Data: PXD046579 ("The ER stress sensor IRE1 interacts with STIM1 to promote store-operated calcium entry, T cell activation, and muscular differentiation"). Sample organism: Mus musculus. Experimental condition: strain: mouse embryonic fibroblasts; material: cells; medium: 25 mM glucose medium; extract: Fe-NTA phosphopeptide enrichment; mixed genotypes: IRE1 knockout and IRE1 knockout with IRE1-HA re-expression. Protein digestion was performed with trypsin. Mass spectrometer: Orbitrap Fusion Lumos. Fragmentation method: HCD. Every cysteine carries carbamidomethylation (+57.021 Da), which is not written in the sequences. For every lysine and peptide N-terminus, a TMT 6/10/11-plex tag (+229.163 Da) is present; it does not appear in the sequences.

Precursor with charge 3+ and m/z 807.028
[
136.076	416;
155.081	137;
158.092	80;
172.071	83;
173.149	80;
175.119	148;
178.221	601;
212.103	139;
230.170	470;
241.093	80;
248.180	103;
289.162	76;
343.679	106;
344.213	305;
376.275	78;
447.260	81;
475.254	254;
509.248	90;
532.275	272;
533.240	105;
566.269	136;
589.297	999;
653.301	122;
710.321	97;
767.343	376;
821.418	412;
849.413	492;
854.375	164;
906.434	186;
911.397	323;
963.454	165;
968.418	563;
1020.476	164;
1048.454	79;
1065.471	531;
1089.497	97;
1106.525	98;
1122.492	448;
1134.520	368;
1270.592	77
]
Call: NMGGPYGGGNYGPGGSGGSGGYGGR (prob. 0.99)
Molecular formula: C98[13C]4H148N31[15N]O35S
Monoisotopic mass: 2418.0610 Da
Explained intensity: 87%
Backbone bonds with an ion: 21 of 24
Source protein: Heterogeneous nuclear ribonucleoproteins A2/B1 (Hnrnpa2b1, O88569)
Residues: 326-350
Protein's organism: Mus musculus
Observed mass: 2418.062 Da
What each peak is: 136.076 (immonium Y), 155.081 (internal GP), 158.092 (y1-NH3), 172.071 (internal GN), 175.119 (y1), 212.103 (internal GGP), 230.170 (intact tag), 289.162 (y3), 344.213 (b1), 447.260 (a2), 475.254 (b2), 509.248 (y5), 532.275 (b3), 533.240 (y13^2), 566.269 (y6), 589.297 (b4), 653.301 (y7), 710.321 (y8), 767.343 (y9), 821.418 (a6), 849.413 (b6), 854.375 (y10), 906.434 (b7), 911.397 (y11), 963.454 (b8), 968.418 (y12), 1020.476 (b9), 1048.454 (y13-NH3), 1065.471 (y13), 1106.525 (a10), 1122.492 (y14), 1134.520 (b10)